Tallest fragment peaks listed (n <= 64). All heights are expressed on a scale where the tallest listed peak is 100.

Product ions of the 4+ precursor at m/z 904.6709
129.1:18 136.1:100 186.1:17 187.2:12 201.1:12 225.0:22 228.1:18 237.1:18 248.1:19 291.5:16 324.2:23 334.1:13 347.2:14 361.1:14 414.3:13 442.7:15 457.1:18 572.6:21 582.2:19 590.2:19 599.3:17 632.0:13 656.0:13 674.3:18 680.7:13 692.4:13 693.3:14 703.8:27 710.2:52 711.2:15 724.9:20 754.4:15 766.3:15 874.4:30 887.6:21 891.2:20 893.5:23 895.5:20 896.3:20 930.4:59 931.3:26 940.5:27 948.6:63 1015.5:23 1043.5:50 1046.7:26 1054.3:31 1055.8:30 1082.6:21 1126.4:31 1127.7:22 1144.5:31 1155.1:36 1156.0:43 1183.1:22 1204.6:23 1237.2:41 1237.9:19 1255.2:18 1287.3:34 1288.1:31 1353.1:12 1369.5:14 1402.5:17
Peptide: SHVSNGQYGITYSINVFLEHEWDDSM(+15.99)WGVTK
Reliability: near certain, 99%
Modifications: oxidation on M26
Formula: C162H231N41O52S
Precursor mass error: +3.7 ppm
Matched intensity: 51%
Bond coverage: 16 of 30
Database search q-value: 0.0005
Interpreted peaks: [(248.1, "y(2)+"), (347.2, "y(3)+"), (590.2, "y(5)+"), (1054.3, "y(9)+"), (1369.5, "y(11)+"), (948.6, "y(15)++"), (703.8, "y(17)+++"), (1155.1, "y(19)++"), (1287.3, "y(21)++"), (896.3, "y(22)+++"), (225.0, "b(2)+"), (324.2, "b(3)+"), (582.2, "b(6)+"), (710.2, "b(7)+"), (930.4, "b(9)+"), (1043.5, "b(10)+"), (1144.5, "b(11)+"), (572.6, "b(11)++"), (1055.8, "b(19)++"), (129.1, "y(1)-H2O+"), (693.3, "b(7)-NH3+"), (1126.4, "b(11)-H2O+"), (136.1, "Imm-Y"), (711.2, "b(7)+ M+1"), (931.3, "b(9)+ M+1")]

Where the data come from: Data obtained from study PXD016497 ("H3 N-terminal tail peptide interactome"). The sample was obtained from Xenopus laevis. The digestion used trypsin. MS/MS on Orbitrap Fusion, fragmentation by HCD. Low-resolution MS/MS; allow 0.5 m/z on fragment masses.